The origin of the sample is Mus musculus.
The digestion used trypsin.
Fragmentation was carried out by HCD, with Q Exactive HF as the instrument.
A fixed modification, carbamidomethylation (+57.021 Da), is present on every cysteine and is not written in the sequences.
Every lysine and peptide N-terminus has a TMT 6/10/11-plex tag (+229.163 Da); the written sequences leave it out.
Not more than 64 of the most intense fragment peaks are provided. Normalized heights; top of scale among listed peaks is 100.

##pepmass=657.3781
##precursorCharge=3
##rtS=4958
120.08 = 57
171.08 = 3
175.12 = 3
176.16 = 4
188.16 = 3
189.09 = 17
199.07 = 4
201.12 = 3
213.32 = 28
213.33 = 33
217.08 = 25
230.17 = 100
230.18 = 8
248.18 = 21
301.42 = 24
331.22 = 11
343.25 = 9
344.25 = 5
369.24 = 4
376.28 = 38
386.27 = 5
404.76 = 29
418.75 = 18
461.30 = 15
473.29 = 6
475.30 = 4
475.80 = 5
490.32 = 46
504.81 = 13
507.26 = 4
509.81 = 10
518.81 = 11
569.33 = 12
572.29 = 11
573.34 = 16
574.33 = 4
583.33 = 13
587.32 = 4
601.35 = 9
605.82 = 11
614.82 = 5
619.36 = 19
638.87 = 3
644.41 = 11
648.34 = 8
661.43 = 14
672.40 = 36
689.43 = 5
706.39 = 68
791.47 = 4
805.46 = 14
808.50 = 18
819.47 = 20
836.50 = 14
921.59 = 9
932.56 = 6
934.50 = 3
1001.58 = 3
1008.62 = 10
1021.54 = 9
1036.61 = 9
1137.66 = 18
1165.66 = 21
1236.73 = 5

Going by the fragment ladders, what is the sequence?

Precursor (3+) at m/z 657.3781: neutral mass 1969.112 Da.

y series, read from the C-terminus, starting from water plus a proton (19.018):
y1 376.28: +357.26 = K(+229.16)
y2 490.32: +114.04 = N
y3 619.36: +129.04 = E
y4 706.39: +87.03 = S
y5 805.46: +99.07 = V
y6 934.50: +129.04 = E
y7 1021.54: +87.04 = S
Gap from the last y ion to MH+: 948.58 = unidentified residues

b fragments, read from the N-terminus, starting with one proton (1.007):
b1 386.27: +385.26 = R with the terminal +229.16
b? 689.43: +303.16 = maybe F + R; order not shown
b? 836.50: +147.07 = F
b? 1036.61: +200.11 = maybe L/I + S, or T + V; order not shown
b? 1165.66: +129.05 = E

Between the cleavages of b 836.50 and y 1021.54, by the precursor mass: 113.09 = L/I

Partial sequence: R<303.16>FLSEVSENK. Leu and Ile weigh the same, so both are written L.

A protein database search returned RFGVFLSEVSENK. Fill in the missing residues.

- FGV: calculated 303.158, observed 303.16
Peptide mass: 1969.104 Da (calculated).

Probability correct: 99%
Peak labels:
ion	m/z
imm(F)	120.08
int(SE-28)	189.09
int(SE-18)	199.07
int(LS)	201.12
int(SE)	217.08
whole tag	230.17
y1	376.28
b1	386.27
b5^2	418.75
y2-17	473.29
b6^2	475.30
b6^2 iso1	475.80
y2	490.32
b7-18^2	509.81
b7^2	518.81
b3-17	573.34
b8-18^2	574.33
b8^2	583.33
y3-18	601.35
y3	619.36
a4	661.43
b4-17	672.40
b4	689.43
y4	706.39
y5	805.46
a5	808.50
b5-17	819.47
b5	836.50
b6-17	932.56
y6	934.50
a7	1008.62
y7	1021.54
b7	1036.61
a8	1137.66
b8	1165.66